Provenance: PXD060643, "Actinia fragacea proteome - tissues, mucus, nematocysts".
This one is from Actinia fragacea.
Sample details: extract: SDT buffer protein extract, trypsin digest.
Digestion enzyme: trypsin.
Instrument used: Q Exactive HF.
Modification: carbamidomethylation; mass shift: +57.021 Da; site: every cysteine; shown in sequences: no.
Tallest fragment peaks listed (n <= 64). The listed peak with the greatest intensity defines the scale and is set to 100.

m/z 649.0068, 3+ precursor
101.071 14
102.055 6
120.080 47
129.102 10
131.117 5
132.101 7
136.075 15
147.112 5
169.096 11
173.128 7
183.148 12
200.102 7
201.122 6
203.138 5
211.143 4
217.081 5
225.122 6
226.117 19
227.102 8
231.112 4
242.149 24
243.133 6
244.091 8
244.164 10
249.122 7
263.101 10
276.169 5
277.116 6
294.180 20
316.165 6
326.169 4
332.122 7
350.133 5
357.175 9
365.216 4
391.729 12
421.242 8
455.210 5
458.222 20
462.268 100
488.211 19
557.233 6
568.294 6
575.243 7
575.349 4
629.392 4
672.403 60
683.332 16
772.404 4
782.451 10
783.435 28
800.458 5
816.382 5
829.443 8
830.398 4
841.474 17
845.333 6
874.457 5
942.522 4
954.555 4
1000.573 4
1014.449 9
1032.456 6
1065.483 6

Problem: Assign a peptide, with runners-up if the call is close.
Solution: IQDTPQFDSIQPIPAFK 99%

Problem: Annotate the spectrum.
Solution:
101.071 → Q immonium
120.080 → F immonium
129.102 → y1-H2O
147.112 → y1
169.096 → int(PA)
173.128 → int(SI-CO)
183.148 → int(PI-CO)
201.122 → int(SI)
211.143 → int(PI)
217.081 → int(DT)
225.122 → b2-NH3
226.117 → int(PQ)
242.149 → b2
244.091 → int(QD)
263.101 → int(FD)
276.169 → y2-H2O
294.180 → y2
316.165 → int(PAF)
332.122 → int(FDS-H2O)
350.133 → int(FDS)
357.175 → b3
365.216 → y3
458.222 → b4
462.268 → y4
488.211 → int(PQFD)
575.243 → int(PQFDS)
575.349 → y5
672.403 → y6
683.332 → b6
783.435 → y7-NH3
800.458 → y7
830.398 → b7
1000.573 → y9
1014.449 → b9-H2O
1032.456 → b9

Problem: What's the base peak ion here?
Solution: That peak, m/z 462.268, is y4: the last 4 residues (PAFK), charge 1+.

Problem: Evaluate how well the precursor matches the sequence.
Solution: With a calculated m/z of 649.0070, the error comes to -0.4 ppm.